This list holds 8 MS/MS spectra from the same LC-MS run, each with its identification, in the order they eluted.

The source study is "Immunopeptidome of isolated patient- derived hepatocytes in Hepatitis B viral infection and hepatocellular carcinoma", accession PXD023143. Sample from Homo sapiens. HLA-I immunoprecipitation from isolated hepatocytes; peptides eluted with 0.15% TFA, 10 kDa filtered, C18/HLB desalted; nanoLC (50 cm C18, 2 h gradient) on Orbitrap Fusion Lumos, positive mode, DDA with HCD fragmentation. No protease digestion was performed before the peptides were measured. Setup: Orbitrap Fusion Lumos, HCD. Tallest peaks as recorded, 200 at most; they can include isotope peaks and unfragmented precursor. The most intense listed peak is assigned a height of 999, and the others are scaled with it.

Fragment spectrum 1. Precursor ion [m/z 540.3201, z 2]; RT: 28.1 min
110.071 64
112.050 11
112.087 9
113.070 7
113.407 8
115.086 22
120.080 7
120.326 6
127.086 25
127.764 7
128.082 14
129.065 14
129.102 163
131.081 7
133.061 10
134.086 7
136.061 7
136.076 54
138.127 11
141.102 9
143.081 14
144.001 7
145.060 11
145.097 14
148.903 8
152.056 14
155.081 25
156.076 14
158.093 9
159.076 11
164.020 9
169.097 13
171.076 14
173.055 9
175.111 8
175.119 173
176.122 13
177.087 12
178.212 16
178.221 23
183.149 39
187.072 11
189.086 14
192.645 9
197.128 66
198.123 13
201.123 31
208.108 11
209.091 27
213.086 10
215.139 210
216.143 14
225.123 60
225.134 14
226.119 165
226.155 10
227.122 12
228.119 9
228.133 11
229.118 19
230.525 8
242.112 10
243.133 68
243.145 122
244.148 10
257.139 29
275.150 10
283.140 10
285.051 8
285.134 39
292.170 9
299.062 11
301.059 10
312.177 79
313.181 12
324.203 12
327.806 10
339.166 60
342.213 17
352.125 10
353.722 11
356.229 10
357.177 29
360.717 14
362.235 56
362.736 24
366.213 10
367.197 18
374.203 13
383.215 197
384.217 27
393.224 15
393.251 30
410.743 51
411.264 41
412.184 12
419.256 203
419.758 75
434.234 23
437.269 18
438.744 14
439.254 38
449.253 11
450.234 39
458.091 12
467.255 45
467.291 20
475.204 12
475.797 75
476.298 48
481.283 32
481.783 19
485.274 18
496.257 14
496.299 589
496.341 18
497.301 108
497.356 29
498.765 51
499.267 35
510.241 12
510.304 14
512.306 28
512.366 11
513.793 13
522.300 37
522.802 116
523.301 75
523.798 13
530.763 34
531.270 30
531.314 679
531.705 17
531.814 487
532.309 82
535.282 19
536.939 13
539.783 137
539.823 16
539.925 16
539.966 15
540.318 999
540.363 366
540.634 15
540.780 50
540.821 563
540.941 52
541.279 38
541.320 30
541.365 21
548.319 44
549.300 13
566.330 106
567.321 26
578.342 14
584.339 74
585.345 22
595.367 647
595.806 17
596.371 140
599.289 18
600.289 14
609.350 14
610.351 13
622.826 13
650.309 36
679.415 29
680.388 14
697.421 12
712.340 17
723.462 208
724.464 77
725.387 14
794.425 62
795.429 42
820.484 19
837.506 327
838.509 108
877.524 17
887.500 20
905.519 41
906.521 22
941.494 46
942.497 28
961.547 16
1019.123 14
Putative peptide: ELNKVLAHR - confident
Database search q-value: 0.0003
Identified fragments: 540.318 p(2+), 531.314 p-H2O(2+), 595.367 y5, 496.299 y4, 531.814 p-H2O(2+) M+1, 837.506 y7, 215.139 a2, 723.462 y6, 419.256 y7(2+), 383.215 y3, 175.119 y1, 596.371 y5 M+1, 243.145 internal NK, 838.509 y7 M+1, 497.301 y4 M+1, 566.330 b5-H2O, 312.177 y2, 724.464 y6 M+1, 419.758 y7(2+) M+1, 475.797 y8(2+), 584.339 b5, 243.133 b2, 110.071 H immonium, 225.123 b2-H2O, 339.166 b3-H2O, 362.235 y6(2+), 410.743 y7-NH3(2+), 476.298 y8(2+) M+1, 905.519 b8, 357.177 b3, 679.415 b6-H2O, 384.217 y3 M+1, 362.736 y6(2+) M+1, 906.521 b8 M+1, 585.345 b5 M+1, 820.484 y7-NH3, 485.274 b4, 342.213 internal NKV, 877.524 a8, 578.342 y5-NH3, 216.143 a2 M+1, 176.122 y1 M+1, 697.421 b6, 313.181 y2 M+1, 353.722 y6-NH3(2+), 228.133 internal LN, 356.229 internal LNK, 244.148 internal NK M+1, 158.093 y1-NH3, 112.087 R-NH3 immonium

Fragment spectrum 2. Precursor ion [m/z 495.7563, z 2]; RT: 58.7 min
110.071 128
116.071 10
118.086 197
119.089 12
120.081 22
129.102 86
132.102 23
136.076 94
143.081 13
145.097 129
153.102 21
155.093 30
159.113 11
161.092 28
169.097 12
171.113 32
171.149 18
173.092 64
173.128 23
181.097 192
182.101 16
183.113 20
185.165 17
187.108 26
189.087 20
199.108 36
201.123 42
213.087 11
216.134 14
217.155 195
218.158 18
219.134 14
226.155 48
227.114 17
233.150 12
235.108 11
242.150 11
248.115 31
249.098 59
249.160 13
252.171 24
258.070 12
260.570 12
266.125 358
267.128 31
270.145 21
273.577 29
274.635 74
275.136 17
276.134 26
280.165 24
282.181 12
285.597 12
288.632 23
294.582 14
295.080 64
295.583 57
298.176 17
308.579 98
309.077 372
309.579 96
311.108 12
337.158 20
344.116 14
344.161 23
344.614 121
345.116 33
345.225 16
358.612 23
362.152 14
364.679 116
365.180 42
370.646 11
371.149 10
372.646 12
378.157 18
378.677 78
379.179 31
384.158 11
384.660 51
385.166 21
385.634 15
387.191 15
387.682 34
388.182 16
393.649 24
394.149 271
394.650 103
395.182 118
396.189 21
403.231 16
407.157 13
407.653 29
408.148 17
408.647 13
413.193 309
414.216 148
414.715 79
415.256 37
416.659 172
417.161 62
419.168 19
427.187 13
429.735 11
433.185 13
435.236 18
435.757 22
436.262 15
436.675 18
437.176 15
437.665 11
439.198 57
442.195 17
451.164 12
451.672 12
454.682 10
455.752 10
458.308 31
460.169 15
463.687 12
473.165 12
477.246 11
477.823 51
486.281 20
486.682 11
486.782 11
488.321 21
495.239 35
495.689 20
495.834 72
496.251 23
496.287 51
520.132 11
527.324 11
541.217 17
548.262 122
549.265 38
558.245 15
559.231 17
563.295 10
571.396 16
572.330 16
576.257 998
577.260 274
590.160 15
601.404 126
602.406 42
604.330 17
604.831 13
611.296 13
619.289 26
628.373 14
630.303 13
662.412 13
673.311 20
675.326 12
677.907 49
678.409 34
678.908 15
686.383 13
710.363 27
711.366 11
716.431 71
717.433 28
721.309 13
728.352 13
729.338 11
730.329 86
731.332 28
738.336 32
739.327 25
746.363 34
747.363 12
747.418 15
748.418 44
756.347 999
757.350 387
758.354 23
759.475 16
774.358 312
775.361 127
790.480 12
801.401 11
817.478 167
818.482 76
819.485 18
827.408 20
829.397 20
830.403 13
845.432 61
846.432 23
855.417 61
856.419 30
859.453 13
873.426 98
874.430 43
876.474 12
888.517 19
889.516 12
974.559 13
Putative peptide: HQFYPTVV - confident
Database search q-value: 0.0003
Identified fragments: 756.347 b6-H2O, 576.257 b4, 757.350 b6-H2O M+1, 266.125 b2, 774.358 b6, 413.193 b3, 577.260 b4 M+1, 118.086 y1, 217.155 y2, 181.097 internal PT-H2O, 110.071 H immonium, 775.361 b6 M+1, 548.262 a4, 395.182 b3-H2O, 873.426 b7, 136.076 Y immonium, 378.677 b6-H2O(2+), 845.432 a7, 855.417 b7-H2O, 249.098 b2-NH3, 439.198 internal QFY, 874.430 b7 M+1, 201.123 internal TV, 549.265 a4 M+1, 415.256 y4, 199.108 internal PT, 746.363 a6, 387.682 b6(2+), 171.113 internal PT-CO, 248.115 b2-H2O, 379.179 b6-H2O(2+) M+1, 267.128 b2 M+1, 856.419 b7-H2O M+1, 276.134 internal QF, 280.165 internal PTV-H2O, 173.128 internal TV-CO, 758.354 b6-H2O M+2, 846.432 a7 M+1, 288.632 b4(2+), 120.081 F immonium, 396.189 b3-H2O M+1, 673.311 b5, 337.158 b5(2+), 183.113 internal TV-H2O, 218.158 y2 M+1, 559.231 b4-NH3, 298.176 internal PTV, 388.182 b6(2+) M+1, 182.101 internal PT-H2O M+1, 558.245 b4-H2O, 119.089 y1 M+1, 747.363 a6 M+1
Probable second peptide in the scan: ETSTIIRGL [z=2] - 132.102 y1, 345.225 y3, 458.308 y4, 571.396 y5, 759.475 y7

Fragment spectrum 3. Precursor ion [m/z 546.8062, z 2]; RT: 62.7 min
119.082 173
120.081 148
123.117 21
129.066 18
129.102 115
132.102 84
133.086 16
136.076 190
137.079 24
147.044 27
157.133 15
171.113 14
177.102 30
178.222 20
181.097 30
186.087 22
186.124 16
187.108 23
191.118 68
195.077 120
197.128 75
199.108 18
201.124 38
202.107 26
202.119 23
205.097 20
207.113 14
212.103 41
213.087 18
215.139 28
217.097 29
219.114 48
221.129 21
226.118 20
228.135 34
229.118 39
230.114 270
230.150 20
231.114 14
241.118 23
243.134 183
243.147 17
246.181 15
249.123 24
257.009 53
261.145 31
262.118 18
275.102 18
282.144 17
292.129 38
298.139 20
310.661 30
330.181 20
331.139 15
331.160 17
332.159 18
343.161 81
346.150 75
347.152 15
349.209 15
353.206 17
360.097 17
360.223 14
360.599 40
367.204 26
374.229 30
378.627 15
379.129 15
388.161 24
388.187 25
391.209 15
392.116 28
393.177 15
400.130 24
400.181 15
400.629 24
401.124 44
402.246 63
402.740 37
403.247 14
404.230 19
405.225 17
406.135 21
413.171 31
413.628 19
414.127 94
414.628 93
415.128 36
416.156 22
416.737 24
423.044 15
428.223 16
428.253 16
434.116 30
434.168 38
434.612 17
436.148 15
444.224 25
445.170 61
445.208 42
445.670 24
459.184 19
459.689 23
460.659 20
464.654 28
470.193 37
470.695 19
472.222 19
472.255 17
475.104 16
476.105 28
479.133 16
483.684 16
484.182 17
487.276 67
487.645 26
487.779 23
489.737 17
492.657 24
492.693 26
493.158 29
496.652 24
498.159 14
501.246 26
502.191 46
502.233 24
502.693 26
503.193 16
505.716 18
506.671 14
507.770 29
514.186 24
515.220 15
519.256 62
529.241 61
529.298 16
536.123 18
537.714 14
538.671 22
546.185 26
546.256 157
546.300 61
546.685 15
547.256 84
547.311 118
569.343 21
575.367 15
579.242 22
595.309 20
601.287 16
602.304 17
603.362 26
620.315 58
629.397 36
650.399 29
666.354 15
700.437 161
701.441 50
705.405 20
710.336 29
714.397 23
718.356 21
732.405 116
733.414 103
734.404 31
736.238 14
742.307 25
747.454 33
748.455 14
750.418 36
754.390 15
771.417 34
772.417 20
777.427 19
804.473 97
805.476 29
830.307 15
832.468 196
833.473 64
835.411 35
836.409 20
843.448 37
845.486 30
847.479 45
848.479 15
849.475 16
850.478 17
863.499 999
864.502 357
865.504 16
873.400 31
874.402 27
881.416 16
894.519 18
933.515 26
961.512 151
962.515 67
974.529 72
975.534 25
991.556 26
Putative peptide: TQYARLVEI - confident
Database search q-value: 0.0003
Identified fragments: 863.499 y7, 864.502 y7 M+1, 230.114 b2, 832.468 b7, 136.076 Y immonium, 243.134 y2-H2O, 700.437 y6, 961.512 b8, 804.473 a7, 132.102 y1, 974.529 y8-NH3, 487.276 y8-H2O(2+), 962.515 b8 M+1, 833.473 b7 M+1, 620.315 b5, 701.441 y6 M+1, 212.103 b2-H2O, 229.118 internal VE, 292.129 internal QY, 201.124 internal VE-CO, 629.397 y5, 261.145 y2, 310.661 b5(2+), 845.486 y7-H2O, 805.476 a7 M+1, 367.204 b6(2+), 933.515 a8, 991.556 y8, 975.534 y8-NH3 M+1, 137.079 Y immonium M+1, 416.737 b7(2+), 202.119 a2, 487.779 y8-H2O(2+) M+1, 213.087 b2-NH3, 602.304 b5-H2O, 472.255 b8-H2O(2+), 865.504 y7 M+2, 393.177 b3, 391.209 internal YAR, 231.114 b2 M+1

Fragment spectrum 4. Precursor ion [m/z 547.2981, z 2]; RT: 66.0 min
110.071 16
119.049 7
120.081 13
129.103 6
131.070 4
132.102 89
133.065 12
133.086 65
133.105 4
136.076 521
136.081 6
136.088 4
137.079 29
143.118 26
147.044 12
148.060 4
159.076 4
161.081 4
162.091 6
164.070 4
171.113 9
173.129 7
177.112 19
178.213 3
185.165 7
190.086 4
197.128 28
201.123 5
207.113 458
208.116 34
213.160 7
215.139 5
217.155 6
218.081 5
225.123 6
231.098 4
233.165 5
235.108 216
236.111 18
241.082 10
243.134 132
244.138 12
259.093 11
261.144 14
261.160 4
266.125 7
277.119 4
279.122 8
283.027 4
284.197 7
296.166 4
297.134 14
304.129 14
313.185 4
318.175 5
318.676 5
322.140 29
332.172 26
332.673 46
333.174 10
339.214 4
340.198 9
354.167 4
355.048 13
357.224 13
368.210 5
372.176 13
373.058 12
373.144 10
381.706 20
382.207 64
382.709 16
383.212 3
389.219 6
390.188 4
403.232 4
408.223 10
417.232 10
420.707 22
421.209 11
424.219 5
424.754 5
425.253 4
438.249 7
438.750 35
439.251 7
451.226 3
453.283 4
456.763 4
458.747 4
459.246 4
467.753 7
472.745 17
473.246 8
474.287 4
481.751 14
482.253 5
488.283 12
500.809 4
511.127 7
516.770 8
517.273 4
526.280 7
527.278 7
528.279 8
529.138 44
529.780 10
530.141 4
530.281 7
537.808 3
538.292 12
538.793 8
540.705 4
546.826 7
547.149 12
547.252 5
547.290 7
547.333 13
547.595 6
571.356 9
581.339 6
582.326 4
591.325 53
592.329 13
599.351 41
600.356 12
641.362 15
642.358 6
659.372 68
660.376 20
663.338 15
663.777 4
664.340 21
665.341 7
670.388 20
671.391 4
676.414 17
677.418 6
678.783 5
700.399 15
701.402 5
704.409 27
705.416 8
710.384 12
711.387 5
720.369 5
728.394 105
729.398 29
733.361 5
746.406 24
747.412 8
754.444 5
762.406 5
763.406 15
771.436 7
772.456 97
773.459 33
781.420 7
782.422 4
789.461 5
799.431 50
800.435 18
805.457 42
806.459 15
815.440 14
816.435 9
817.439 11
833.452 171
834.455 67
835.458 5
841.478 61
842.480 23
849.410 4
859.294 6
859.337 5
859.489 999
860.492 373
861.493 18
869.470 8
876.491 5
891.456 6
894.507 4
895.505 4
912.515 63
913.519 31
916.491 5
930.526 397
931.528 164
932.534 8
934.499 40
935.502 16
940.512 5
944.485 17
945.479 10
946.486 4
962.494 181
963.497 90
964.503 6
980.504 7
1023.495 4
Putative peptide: YASLRIEEL - confident
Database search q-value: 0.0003
Identified fragments: 859.489 y7, 136.076 Y immonium, 207.113 a2, 930.526 y8, 860.492 y7 M+1, 235.108 b2, 962.494 b8, 833.452 b7, 931.528 y8 M+1, 243.134 y2-H2O, 772.456 y6, 963.497 b8 M+1, 132.102 y1, 659.372 y5, 834.455 b7 M+1, 912.515 y8-H2O, 841.478 y7-H2O, 591.325 b5, 805.457 a7, 934.499 a8, 208.116 a2 M+1, 773.459 y6 M+1, 913.519 y8-H2O M+1, 322.140 b3, 137.079 Y immonium M+1, 704.409 b6, 842.480 y7-H2O M+1, 660.376 y5 M+1, 861.493 y7 M+2, 236.111 b2 M+1, 676.414 a6, 944.485 b8-H2O, 472.745 b8-H2O(2+), 935.502 a8 M+1, 806.459 a7 M+1, 641.362 y5-H2O, 261.144 y2, 481.751 b8(2+), 815.440 b7-H2O, 304.129 b3-H2O, 372.176 y3-H2O, 357.224 internal SLR, 592.329 b5 M+1, 244.138 y2-H2O M+1, 538.292 p-H2O(2+), 259.093 internal EE, 408.223 b7-H2O(2+), 417.232 b7(2+), 241.082 internal EE-H2O, 705.416 b6 M+1, 473.246 b8-H2O(2+) M+1, 932.534 y8 M+2, 528.279 internal RIEE, 538.793 p-H2O(2+) M+1, 173.129 internal SL-CO, 964.503 b8 M+2, 677.418 a6 M+1, 201.123 internal SL, 754.444 y6-H2O, 835.458 b7 M+2, 482.253 b8(2+) M+1, 159.076 internal AS, 231.098 internal EE-CO, 133.105 y1 M+1, 390.188 y3, 456.763 y8-H2O(2+), 339.214 internal SLR-H2O, 296.166 b5(2+)

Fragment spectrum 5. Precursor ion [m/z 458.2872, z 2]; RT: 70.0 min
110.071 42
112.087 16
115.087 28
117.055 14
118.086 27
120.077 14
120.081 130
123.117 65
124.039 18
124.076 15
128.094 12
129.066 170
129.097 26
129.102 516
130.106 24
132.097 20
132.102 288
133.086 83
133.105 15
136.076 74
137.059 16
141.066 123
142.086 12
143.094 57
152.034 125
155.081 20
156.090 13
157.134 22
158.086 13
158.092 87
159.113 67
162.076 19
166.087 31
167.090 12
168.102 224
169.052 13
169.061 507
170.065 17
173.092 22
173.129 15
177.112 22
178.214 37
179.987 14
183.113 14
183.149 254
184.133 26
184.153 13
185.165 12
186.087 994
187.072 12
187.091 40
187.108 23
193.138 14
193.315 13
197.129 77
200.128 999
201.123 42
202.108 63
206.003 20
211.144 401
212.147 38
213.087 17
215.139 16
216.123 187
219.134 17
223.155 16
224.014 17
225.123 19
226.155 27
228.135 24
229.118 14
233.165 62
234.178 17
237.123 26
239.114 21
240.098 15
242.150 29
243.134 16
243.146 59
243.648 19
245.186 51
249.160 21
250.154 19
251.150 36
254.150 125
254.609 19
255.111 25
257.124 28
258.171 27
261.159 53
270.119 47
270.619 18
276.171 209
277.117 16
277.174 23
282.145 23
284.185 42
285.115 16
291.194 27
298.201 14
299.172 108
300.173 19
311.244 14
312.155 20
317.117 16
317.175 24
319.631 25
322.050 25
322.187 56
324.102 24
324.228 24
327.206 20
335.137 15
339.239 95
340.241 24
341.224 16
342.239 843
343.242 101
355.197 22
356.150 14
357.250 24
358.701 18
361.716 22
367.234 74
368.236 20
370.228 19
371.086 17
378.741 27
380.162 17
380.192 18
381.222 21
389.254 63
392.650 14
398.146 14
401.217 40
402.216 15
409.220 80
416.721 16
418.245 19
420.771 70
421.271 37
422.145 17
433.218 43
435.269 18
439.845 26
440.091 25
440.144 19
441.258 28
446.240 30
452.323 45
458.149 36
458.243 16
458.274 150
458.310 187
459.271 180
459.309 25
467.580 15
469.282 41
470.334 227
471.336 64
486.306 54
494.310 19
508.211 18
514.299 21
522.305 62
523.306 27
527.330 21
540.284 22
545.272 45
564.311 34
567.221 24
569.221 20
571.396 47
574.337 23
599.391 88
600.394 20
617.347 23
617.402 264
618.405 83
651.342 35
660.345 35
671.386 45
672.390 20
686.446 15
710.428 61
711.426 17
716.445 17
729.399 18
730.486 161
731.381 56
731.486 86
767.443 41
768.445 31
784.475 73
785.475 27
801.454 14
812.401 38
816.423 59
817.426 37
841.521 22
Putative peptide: GQIFKPII - confident
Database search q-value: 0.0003
Identified fragments: 186.087 b2, 342.239 y3, 169.061 b2-NH3, 132.102 y1, 617.402 y5, 470.334 y4, 730.486 y6, 120.081 F immonium, 299.172 b3, 343.242 y3 M+1, 339.239 internal KPI, 158.092 a2, 731.486 y6 M+1, 618.405 y5 M+1, 784.475 b7, 471.336 y4 M+1, 389.254 internal IFK, 486.306 internal IFKP, 245.186 y2, 452.323 y4-H2O, 671.386 b6, 767.443 b7-NH3, 187.091 b2 M+1, 768.445 b7-NH3 M+1, 446.240 b4, 785.475 b7 M+1, 340.241 internal KPI M+1, 324.228 y3-H2O, 282.145 b3-NH3, 574.337 b5, 841.521 y7-NH3, 672.390 b6 M+1, 418.245 a4, 300.173 b3 M+1, 170.065 b2-NH3 M+1, 133.105 y1 M+1

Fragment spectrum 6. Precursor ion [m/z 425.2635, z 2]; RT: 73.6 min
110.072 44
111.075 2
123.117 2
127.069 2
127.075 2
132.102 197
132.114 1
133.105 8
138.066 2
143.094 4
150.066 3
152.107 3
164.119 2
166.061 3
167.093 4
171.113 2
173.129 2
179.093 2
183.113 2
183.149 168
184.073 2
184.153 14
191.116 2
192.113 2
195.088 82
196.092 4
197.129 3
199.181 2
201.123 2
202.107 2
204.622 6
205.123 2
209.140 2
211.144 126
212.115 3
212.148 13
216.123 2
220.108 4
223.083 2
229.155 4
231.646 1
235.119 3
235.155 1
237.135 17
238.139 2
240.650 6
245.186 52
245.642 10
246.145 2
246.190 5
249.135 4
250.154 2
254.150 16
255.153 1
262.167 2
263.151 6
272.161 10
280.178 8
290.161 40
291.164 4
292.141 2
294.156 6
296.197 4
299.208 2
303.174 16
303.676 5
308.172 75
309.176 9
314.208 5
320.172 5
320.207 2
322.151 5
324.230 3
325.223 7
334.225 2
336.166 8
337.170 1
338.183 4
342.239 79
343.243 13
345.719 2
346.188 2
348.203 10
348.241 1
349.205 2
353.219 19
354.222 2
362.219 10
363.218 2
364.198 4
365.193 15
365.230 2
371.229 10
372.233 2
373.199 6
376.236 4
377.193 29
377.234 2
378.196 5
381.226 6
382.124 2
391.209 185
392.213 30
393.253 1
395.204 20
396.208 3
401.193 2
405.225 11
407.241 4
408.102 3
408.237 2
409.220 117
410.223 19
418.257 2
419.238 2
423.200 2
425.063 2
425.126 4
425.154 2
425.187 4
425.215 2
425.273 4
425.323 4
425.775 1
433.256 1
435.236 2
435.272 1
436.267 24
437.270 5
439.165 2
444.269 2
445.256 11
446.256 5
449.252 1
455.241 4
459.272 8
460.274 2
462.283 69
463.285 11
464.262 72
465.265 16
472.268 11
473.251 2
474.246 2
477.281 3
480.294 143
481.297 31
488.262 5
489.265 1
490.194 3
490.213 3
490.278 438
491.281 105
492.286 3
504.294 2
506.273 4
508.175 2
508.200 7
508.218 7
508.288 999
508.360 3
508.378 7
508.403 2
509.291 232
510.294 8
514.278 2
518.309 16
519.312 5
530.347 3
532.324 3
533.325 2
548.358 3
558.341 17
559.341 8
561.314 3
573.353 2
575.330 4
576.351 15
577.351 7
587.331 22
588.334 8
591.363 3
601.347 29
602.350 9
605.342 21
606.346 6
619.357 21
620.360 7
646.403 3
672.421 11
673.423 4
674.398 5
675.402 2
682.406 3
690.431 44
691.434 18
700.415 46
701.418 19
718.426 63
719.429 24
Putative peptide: HGLTVPLI - confident
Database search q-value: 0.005
Identified fragments: 508.288 b5, 490.278 b5-H2O, 132.102 y1, 391.209 b4-H2O, 183.149 internal PL-CO, 480.294 a5, 211.144 internal PL, 409.220 b4, 491.281 b5-H2O M+1, 195.088 b2, 342.239 y3, 308.172 b3, 718.426 b7, 245.186 y2, 700.415 b7-H2O, 110.072 H immonium, 690.431 a7, 290.161 b3-H2O, 481.297 a5 M+1, 392.213 b4-H2O M+1, 719.429 b7 M+1, 587.331 b6-H2O, 605.342 b6, 410.223 b4 M+1, 701.418 b7-H2O M+1, 691.434 a7 M+1, 303.174 b6(2+), 254.150 internal GLT-H2O, 184.153 internal PL-CO M+1, 343.243 y3 M+1, 212.148 internal PL M+1, 371.229 internal GLTV, 245.642 b5-H2O(2+), 272.161 internal GLT, 309.176 b3 M+1, 133.105 y1 M+1, 588.334 b6-H2O M+1, 280.178 a3, 381.226 a4, 606.346 b6 M+1, 303.676 b6(2+) M+1, 246.190 y2 M+1, 314.208 internal LTV, 167.093 a2, 196.092 b2 M+1, 296.197 internal LTV-H2O, 291.164 b3-H2O M+1, 492.286 b5-H2O M+2, 197.129 internal VP, 324.230 y3-H2O, 246.145 b5-H2O(2+) M+1, 201.123 internal TV, 173.129 internal TV-CO, 372.233 internal GLTV M+1, 111.075 H immonium M+1, 183.113 internal TV-H2O, 171.113 internal GL, 255.153 internal GLT-H2O M+1

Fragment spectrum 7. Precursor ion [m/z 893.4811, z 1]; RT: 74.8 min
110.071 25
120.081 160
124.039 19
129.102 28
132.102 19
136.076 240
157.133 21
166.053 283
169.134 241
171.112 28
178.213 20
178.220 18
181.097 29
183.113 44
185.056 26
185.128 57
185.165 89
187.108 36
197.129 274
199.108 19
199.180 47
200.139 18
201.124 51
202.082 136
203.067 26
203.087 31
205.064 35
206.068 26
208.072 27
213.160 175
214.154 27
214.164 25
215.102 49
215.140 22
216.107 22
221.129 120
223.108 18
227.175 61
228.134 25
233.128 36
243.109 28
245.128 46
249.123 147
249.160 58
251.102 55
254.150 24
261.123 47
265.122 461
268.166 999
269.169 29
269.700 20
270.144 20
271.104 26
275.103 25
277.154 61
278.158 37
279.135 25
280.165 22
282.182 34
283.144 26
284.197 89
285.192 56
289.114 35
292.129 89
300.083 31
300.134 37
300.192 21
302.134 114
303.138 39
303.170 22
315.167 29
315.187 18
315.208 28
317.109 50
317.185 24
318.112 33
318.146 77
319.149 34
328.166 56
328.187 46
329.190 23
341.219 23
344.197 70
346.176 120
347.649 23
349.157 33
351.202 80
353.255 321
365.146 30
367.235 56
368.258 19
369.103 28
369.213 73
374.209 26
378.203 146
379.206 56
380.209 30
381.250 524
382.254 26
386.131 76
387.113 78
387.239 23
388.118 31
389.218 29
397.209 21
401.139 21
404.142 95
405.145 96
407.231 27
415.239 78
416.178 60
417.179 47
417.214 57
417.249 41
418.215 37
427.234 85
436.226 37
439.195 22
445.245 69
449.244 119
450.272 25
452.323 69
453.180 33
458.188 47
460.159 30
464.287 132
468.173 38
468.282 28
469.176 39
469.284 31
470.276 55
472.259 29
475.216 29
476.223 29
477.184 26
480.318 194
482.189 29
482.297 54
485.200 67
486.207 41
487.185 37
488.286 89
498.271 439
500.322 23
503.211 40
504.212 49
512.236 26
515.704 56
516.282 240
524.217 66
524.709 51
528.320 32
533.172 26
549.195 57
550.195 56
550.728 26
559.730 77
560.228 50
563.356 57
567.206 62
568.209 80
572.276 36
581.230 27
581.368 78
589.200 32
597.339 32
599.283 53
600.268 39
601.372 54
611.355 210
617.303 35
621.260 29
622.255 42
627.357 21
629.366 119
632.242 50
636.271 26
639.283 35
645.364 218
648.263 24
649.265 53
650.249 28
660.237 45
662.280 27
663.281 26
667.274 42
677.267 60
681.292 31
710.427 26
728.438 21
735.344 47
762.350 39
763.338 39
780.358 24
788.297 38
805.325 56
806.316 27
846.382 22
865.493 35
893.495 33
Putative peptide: TFPVAIVM[+15.9949] - confident
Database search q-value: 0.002
Identified fragments: 268.166 internal PVA, 381.250 internal PVAI, 265.122 y2, 498.271 b5-H2O, 166.053 y1, 516.282 b5, 645.364 y6, 611.355 b6-H2O, 480.318 internal PVAIV, 120.081 F immonium, 249.123 b2, 378.203 y3, 346.176 b3, 221.129 a2, 449.244 y4, 629.366 b6, 284.197 internal VAI, 488.286 a5, 427.234 b4-H2O, 581.368 y6-CH4SO, 344.197 internal FPV, 445.245 b4, 379.206 y3 M+1, 601.372 a6, 201.124 y2-CH4SO, 417.249 a4, 380.209 y3 M+2, 269.169 internal PVA M+1, 382.254 internal PVAI M+1, 710.427 b7-H2O, 728.438 b7

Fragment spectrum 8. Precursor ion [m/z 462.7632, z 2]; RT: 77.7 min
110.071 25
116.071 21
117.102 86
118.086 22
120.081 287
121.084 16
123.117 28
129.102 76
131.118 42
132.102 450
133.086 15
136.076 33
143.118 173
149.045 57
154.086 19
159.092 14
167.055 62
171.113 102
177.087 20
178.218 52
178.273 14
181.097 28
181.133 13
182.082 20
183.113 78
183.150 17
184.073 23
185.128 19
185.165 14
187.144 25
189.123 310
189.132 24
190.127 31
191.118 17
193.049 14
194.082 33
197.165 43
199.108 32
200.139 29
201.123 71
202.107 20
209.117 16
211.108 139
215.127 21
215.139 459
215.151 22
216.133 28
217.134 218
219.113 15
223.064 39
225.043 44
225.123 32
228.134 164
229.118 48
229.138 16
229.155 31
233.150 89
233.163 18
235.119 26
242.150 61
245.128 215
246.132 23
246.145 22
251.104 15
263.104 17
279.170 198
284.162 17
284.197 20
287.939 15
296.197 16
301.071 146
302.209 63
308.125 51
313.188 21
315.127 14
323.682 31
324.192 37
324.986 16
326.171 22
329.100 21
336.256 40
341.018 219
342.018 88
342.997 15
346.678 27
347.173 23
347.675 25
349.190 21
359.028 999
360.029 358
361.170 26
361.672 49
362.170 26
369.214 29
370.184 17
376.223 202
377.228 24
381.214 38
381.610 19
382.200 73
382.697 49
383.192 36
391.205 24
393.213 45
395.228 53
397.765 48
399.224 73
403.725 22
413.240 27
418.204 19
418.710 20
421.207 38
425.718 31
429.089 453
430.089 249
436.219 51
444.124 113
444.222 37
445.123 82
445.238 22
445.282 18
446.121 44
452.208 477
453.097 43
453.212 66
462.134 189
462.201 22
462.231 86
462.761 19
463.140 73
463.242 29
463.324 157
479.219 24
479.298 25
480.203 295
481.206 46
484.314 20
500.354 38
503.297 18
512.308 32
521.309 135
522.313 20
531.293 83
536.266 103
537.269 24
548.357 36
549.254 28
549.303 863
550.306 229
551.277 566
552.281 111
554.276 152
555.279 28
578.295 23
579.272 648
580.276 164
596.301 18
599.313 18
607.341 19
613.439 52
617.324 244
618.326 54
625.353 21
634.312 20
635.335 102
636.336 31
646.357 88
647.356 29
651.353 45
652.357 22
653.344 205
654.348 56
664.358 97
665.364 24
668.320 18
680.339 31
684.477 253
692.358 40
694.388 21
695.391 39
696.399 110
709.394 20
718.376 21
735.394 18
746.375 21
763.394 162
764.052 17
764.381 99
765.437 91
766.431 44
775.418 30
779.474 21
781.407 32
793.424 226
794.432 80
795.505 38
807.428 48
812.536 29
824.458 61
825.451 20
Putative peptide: KSYGIPFI - confident
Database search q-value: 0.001
Identified fragments: 549.303 b5, 132.102 y1, 120.081 F immonium, 550.306 b5 M+1, 793.424 b7, 376.223 y3, 279.170 y2, 521.309 a5, 646.357 b6, 531.293 b5-H2O, 794.432 b7 M+1, 436.219 b4, 308.125 internal SYG, 421.207 internal SYGI, 136.076 Y immonium, 199.108 b2-NH3, 323.682 b6(2+), 775.418 b7-H2O, 647.356 b6 M+1, 216.133 b2, 377.228 y3 M+1, 522.313 a5 M+1, 709.394 y6, 418.204 b4-H2O, 462.761 p(2+), 121.084 F immonium M+1